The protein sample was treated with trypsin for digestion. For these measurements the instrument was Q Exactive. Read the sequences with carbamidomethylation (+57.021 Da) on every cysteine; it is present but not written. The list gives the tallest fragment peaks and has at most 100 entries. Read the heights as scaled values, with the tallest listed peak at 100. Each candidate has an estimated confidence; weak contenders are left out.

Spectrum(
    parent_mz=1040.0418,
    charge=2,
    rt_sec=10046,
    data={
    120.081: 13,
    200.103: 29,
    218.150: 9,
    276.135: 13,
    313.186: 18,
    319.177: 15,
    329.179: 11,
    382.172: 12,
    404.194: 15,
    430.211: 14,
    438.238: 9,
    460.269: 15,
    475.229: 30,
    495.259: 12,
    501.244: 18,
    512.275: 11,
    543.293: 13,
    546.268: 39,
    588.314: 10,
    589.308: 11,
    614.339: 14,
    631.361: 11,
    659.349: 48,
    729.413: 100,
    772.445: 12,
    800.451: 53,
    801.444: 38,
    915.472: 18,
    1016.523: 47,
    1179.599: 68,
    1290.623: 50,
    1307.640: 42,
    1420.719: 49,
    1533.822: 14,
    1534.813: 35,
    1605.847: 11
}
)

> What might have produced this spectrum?
AAGFQALIQYTDAPTALEAK
Reliability: confident, 99%

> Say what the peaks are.
F immonium at 120.08, b3 at 200.10, y2 at 218.15, int. FQ at 276.14, int. QAL at 313.19, y3-H2O at 329.18, int. AGFQ at 404.19, y4 at 460.27, b5 at 475.23, int. PTALE at 512.28, b6 at 546.27, y6-H2O at 614.34, b7 at 659.35, y7 at 729.41, b8 at 772.45, y8 at 800.45, y9 at 915.47, y10 at 1016.52, y11 at 1179.60, y12-NH3 at 1290.62, y12 at 1307.64, y13 at 1420.72, y14 at 1533.82

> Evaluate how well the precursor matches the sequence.
Expected m/z 1040.0415; deviation +0.3 ppm.

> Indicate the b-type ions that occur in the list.
b3, b5, b6, b7 and b8.

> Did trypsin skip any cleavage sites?
No, none.